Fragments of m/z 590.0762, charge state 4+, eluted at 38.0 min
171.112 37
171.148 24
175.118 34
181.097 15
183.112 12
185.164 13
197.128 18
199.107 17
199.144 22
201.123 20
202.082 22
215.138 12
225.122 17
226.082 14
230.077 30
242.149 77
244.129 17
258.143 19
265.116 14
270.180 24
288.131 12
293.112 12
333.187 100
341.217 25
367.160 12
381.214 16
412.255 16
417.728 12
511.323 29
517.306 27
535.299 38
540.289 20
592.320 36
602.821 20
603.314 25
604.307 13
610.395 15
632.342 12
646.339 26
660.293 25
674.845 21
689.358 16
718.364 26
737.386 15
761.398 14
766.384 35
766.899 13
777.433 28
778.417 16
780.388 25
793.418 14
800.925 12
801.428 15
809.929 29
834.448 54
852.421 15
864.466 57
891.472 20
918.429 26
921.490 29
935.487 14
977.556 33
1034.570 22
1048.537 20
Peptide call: not identified

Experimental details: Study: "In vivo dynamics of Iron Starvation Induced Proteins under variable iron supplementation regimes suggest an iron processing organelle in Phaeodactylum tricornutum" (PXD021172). Derived from Phaeodactylum tricornutum. Sample conditions: material: cells. Proteolysis: trypsin. Instrument: Q Exactive Plus.